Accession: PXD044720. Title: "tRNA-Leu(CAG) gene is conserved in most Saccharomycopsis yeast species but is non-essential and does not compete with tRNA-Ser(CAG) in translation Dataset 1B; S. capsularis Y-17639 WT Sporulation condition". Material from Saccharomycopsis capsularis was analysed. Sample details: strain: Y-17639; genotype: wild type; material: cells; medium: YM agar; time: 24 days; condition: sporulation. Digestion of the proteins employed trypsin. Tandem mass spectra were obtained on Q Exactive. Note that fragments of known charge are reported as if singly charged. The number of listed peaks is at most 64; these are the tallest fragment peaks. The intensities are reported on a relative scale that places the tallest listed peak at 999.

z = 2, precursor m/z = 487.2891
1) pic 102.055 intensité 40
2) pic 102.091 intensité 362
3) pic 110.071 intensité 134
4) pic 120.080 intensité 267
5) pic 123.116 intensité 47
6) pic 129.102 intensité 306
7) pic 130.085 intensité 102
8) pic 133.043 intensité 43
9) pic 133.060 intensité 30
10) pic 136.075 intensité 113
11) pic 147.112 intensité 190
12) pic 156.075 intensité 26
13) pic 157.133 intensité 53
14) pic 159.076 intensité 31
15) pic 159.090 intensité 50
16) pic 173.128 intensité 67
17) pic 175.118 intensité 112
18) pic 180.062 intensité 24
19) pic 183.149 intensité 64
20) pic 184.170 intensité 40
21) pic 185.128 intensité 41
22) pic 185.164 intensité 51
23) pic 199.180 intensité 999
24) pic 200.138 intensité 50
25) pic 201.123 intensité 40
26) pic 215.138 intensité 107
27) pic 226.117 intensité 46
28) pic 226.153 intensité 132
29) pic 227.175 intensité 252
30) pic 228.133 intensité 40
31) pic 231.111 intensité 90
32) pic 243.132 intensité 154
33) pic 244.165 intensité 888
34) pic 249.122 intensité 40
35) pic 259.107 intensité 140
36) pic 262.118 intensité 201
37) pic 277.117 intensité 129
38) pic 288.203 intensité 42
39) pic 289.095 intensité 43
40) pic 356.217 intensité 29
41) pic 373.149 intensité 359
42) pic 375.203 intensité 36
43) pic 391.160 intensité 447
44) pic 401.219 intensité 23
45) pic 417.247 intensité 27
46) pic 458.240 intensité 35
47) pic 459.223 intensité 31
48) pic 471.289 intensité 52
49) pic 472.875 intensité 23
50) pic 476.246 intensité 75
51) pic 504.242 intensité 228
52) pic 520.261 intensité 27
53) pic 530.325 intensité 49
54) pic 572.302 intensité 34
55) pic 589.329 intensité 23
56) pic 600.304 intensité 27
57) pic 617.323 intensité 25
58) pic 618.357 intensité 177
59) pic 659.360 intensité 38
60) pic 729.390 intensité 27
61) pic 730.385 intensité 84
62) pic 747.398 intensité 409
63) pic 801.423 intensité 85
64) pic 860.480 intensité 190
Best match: ILEFNIPK (very strong)
Modifications: none; Calculated mass: 972.5644 Da; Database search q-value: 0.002; Observed mass: 972.564 Da
Marked peaks: imm E (102.06); imm F (120.08); y1-H2O (129.10); y1-NH3 (130.09); y1 (147.11); a2 (199.18); NI-CO internal (200.14); LE-CO internal (215.14); y2-H2O (226.15); b2 (227.18); NI internal (228.13); LE internal (243.13); y2 (244.17); EF-CO internal (249.12); EF-H2O internal (259.11); FN internal (262.12); EF internal (277.12); b3 (356.22); EFN-H2O internal (373.15); FNI internal (375.20); EFN internal (391.16); y4 (471.29); LEFN internal (504.24); a5 (589.33); b5-NH3 (600.30); b5 (617.32); y5 (618.36); y6-H2O (729.39); y6-NH3 (730.39); y6 (747.40); y7 (860.48)